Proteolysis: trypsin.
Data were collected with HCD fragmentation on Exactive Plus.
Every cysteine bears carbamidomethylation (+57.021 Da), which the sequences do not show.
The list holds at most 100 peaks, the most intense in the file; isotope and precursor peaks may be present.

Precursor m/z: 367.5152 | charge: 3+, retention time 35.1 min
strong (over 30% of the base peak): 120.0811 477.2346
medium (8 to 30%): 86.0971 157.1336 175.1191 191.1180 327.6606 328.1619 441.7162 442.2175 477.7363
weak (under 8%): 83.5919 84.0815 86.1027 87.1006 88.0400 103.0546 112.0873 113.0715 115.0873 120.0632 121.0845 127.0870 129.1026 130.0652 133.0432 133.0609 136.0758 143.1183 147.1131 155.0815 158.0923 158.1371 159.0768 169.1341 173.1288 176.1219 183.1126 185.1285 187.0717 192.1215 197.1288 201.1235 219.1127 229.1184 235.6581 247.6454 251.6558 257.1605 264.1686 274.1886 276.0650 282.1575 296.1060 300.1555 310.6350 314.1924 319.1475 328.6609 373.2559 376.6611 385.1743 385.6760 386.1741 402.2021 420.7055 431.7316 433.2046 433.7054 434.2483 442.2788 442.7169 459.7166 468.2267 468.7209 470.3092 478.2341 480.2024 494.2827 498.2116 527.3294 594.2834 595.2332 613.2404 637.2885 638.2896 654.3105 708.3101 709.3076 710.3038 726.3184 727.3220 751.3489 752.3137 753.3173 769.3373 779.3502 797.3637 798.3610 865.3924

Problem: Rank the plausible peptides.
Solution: FALDCYRR (confident)

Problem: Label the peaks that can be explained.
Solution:
120.0811 → F immonium
477.2346 → y7²⁺
327.6606 → y4²⁺
441.7162 → y6²⁺
86.0971 → L/I immonium
477.7363 → y7²⁺ 13C
191.1180 → a2
175.1191 → y1
442.2175 → y6²⁺ 13C
157.1336 → internal AL-CO
328.1619 → y4²⁺ 13C
385.1743 → y5²⁺
752.3137 → b6-H2O
121.0845 → F immonium 13C
219.1127 → b2
112.0873 → R-NH3 immonium
637.2885 → y4-NH3
185.1285 → internal AL
478.2341 → y7²⁺ 13C2
319.1475 → y4-NH3²⁺
753.3173 → b6-H2O 13C
442.7169 → y6²⁺ 13C2
385.6760 → y5²⁺ 13C
376.6611 → y5-NH3²⁺
201.1235 → internal LD-CO
133.0432 → C(cam) immonium
433.2046 → y6-NH3²⁺
229.1184 → internal LD
328.6609 → y4²⁺ 13C2
192.1215 → a2 13C
638.2896 → y4-NH3 13C
136.0758 → Y immonium
480.2024 → internal CYR
158.1371 → internal AL-CO 13C
769.3373 → y5
87.1006 → L/I immonium 13C
158.0923 → y1-NH3
276.0650 → internal DC
595.2332 → internal DCYR
468.7209 → y7-NH3²⁺
300.1555 → internal ALD
468.2267 → y7-H2O²⁺
176.1219 → y1 13C
433.7054 → y6-NH3²⁺ 13C
88.0400 → D immonium
386.1741 → y5²⁺ 13C2
247.6454 → y3²⁺
654.3105 → y4
865.3924 → y6-NH3
494.2827 → y3

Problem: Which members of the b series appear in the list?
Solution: b2.

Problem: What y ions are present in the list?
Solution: y1, y3, y4, y5, y6 and y7.